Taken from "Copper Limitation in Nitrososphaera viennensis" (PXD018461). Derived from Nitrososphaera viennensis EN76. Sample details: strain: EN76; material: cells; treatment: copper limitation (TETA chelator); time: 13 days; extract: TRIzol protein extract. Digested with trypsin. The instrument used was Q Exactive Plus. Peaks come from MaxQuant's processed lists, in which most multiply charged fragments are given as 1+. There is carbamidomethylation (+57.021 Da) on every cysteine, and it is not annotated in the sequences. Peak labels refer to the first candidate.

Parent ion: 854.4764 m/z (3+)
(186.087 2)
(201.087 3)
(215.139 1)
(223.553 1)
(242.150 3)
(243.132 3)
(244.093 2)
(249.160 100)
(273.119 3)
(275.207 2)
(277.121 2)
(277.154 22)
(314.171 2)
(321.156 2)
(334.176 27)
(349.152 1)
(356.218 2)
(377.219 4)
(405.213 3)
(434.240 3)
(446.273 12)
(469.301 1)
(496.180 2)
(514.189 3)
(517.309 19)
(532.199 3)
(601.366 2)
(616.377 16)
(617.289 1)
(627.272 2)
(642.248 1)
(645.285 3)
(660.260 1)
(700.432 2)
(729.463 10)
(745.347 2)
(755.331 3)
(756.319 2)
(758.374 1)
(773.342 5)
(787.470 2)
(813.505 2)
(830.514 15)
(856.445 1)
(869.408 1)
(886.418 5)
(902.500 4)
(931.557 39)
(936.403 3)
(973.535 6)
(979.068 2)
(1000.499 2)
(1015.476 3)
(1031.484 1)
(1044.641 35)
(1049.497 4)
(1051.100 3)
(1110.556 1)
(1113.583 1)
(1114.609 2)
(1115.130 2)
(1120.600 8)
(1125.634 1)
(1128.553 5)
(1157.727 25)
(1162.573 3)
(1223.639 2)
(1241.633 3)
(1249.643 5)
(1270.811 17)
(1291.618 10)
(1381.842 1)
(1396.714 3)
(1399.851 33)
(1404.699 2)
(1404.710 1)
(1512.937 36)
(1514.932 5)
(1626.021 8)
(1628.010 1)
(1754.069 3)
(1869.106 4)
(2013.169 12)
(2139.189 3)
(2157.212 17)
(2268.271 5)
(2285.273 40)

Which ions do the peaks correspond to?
{"y2": 275.207, "y4": 446.273, "y5": 517.309, "y6": 616.377, "y7": 729.463, "y8": 830.514, "y9": 931.557, "y10": 1044.641, "y11": 1157.727, "y12": 1270.811, "y13": 1399.851, "y13++": 700.432, "y14": 1512.937, "y15": 1626.021, "y16": 1754.069, "y17": 1869.106, "y19": 2013.169, "y21": 2157.212, "y23": 2285.273, "b2": 277.154, "b3": 334.176, "b4": 405.213, "b10": 936.403, "b11": 1049.497, "b12": 1162.573, "b13": 1291.618, "b14": 1404.699, "y13-H2O": 1381.842, "y21-H2O": 2139.189, "b11-H2O": 1031.484, "a2": 249.160, "a4": 377.219, "int. GAG": 186.087, "int. LT": 215.139, "int. QI": 242.150, "int. IE": 243.132, "int. DQ": 244.093, "int. GAGS": 273.119, "int. IIE": 356.218, "int. IIEL": 469.301}

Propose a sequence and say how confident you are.
YIGAGSGSDQIIELLLTTLVAGNKK [99%]

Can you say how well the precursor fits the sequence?
Taking 854.4777 as the calculated m/z, the error equals -1.5 ppm.